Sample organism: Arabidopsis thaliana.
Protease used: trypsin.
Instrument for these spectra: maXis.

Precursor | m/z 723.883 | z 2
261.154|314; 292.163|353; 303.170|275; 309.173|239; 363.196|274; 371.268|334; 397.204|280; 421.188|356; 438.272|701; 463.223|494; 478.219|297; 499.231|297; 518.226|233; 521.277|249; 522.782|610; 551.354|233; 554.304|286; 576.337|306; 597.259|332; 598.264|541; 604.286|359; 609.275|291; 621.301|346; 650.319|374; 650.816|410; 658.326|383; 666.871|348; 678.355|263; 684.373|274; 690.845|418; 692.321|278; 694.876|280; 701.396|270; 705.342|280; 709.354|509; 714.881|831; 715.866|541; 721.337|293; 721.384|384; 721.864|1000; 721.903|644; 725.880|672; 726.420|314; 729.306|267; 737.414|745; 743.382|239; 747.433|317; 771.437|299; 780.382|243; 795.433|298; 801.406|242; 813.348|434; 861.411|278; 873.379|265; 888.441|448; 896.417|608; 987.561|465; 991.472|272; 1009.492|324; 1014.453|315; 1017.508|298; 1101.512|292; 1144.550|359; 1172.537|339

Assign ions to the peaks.
438.272 y3
551.354 y4
597.259 b6
658.326 y12-18^2+
714.881 precursor-18^2+
737.414 y6
896.417 b9
987.561 y8
991.472 b10-18
1009.492 b10
1172.537 b11

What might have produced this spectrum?
IGSDSHIGEIYKK - almost certain, 99%